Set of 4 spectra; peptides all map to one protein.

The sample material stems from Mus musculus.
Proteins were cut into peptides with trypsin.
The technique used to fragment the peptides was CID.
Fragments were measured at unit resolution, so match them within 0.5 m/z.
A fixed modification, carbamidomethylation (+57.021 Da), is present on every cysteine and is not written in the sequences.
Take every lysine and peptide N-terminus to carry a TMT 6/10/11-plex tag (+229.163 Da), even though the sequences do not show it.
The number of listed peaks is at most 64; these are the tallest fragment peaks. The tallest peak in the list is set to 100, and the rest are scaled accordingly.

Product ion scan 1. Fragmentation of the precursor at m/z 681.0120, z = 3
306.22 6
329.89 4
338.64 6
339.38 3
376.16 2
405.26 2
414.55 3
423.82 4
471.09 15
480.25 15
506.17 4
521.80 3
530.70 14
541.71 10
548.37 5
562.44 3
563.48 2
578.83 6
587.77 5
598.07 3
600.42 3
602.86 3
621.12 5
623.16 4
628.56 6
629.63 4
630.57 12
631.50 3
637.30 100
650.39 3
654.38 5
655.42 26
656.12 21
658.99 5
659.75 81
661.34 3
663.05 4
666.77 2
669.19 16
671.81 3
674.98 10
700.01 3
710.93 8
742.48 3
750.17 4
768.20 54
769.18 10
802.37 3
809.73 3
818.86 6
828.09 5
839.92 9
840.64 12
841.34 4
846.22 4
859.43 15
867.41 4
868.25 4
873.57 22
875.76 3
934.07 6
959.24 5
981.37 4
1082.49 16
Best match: QGDTNTITNVFDTVMR
ID confidence: 0.99
Fragment annotation: b10++ at 637.30, y6 or b12++ at 768.20, y9 at 1082.49, b14-H2O++ at 859.43, b7++ at 480.25, b8++ at 530.70, prec-H2O+++ at 674.98, y9++ at 541.71, b11++ at 710.93, y2 at 306.22, y8 at 981.37, y7 at 867.41, y4 at 506.17, y3 at 405.26

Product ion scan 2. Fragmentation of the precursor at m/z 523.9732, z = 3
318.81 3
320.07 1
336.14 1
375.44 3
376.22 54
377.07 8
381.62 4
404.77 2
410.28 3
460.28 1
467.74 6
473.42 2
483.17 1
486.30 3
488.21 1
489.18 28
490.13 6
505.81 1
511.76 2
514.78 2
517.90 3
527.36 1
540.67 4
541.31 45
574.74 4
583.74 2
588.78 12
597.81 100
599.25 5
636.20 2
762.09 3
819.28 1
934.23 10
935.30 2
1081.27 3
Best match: ANLAYGDFIK
ID confidence: 0.99
Fragment annotation: b9++ at 597.81, y1 at 376.22, b8++ at 541.31, y2 at 489.18, b9-H2O++ at 588.78, b7 at 934.23, y1 isotope at 377.07, b7++ at 467.74, y2 isotope at 490.13, b4 at 599.25, b5++ at 381.62, y3++ at 318.81, y6++ at 486.30, b5 at 762.09, prec-H2O+++ at 517.90, b8 at 1081.27, b6++ at 410.28, y3 at 636.20, b7 isotope at 935.30, y5++ at 404.77, b6 at 819.28

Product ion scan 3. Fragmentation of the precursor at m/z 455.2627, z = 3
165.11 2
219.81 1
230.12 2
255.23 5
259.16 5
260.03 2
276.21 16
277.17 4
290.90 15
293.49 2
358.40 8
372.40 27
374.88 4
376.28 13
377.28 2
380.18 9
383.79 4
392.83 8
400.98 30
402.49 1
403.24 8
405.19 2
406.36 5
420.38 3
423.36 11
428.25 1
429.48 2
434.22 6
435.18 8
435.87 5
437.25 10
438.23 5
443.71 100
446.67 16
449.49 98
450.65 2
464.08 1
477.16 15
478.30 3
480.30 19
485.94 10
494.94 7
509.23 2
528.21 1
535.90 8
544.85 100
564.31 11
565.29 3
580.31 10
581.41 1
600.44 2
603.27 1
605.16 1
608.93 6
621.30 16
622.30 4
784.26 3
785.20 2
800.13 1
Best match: AHAAYGSTK
ID confidence: 0.99
Fragment annotation: prec-H2O+++ at 449.49, b6++ at 400.98, b5++ at 372.40, y4 at 621.30, b4++ at 290.90, y2 at 477.16, y1 at 376.28, y3 at 564.31, b8-H2O++ at 485.94, b4 at 580.31, b7-H2O++ at 435.18, y5++ at 392.83, b8++ at 494.94, b3++ at 255.23, y4 isotope at 622.30, y5 at 784.26, y3 isotope at 565.29, y2 isotope at 478.30, b3 at 509.23, y1 isotope at 377.28, y5 isotope at 785.20, b4 isotope at 581.41

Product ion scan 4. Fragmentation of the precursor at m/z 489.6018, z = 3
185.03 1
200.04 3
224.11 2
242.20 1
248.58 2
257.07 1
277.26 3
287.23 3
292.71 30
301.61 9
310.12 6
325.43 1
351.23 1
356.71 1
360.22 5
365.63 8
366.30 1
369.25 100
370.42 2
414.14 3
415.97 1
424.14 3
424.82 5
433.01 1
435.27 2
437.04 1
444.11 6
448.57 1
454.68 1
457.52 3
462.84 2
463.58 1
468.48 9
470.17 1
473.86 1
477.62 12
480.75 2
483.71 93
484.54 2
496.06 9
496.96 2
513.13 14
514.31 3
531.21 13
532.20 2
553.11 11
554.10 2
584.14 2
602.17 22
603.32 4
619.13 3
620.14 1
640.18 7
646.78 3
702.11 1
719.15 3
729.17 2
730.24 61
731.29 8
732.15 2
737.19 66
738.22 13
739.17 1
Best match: TISAQPSGPSHR
ID confidence: 0.99
Fragment annotation: y7++ at 369.25, prec-H2O+++ at 483.71, y7 at 737.19, b5 at 730.24, b4 at 602.17, b3-H2O at 513.13, b3 at 531.21, y7 isotope at 738.22, b8-H2O++ or b8-NH3++ at 477.62, y5 at 553.11, y4 at 496.06, b4++ at 301.61, y9++ at 468.48, b5++ at 365.63, b5 isotope at 731.29, y6 at 640.18, b2 at 444.11, b4 isotope at 603.32, y3++ at 200.04, y7-H2O at 719.15, b11++ at 646.78, b6++ at 414.14, b3-H2O isotope at 514.31, b3 isotope at 532.20, y5 isotope at 554.10, y4++ at 248.58, y4 isotope at 496.96

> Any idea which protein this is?
Membrane-associated phosphatidylinositol transfer protein 2 (Pitpnm2, Q6ZPQ6).

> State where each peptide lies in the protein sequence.
QGDTNTITNVFDTVMR (443-458), ANLAYGDFIK (532-541), AHAAYGSTK (1190-1198), TISAQPSGPSHR (1282-1293).

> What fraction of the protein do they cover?
They cover 4% of the protein, 47 of its 1335 residues.